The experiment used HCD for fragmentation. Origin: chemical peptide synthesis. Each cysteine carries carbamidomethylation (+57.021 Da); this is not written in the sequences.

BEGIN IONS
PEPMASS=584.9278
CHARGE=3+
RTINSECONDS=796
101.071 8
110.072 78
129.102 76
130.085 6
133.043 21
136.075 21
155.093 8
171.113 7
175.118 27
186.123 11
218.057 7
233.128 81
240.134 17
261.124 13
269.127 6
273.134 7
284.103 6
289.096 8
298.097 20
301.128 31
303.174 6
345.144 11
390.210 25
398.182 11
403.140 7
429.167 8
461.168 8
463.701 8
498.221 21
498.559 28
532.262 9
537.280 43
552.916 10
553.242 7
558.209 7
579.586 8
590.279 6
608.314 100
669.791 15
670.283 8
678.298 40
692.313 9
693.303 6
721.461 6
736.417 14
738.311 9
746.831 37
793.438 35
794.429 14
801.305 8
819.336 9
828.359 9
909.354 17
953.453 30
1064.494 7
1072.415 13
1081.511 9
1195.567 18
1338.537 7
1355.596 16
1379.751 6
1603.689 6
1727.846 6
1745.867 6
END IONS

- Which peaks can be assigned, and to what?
  y1 +R = 175.118 | y2 +Q = 303.174 | y3 +S = 390.210 | y4 +F = 537.280 | y5 +A = 608.314 | y6 +K = 736.417 | y7 +G = 793.438 | y8 +C = 953.453 | y9 +Q = 1081.511 | y10 +N = 1195.567 | y11 +C = 1355.596 | y11^2 = 678.298 | y12^2 +H = 746.831 | y12^3 = 498.221 | y13^2 +Y = 828.359 | b2 +PY = 261.124 | b3 +H = 398.182 | b4 +C = 558.209 | y9-NH3 = 1064.494 | y9-H2O^2 = 532.262 | y11-NH3^2 = 669.791 | y12-NH3^2 = 738.311 | a2 = 233.128 | int GK = 186.123 | int CG = 218.057 | int YH-CO = 273.134 | int QC = 289.096 | int HC = 298.097 | int YH = 301.128 | int CNQ = 403.140 | immonium Q = 101.071 | immonium H = 110.072 | immonium C(cam) = 133.043 | immonium Y = 136.075 | y12^3 M+1 = 498.559

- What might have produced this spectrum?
  PYHCNQCGKAFSQR [0.99]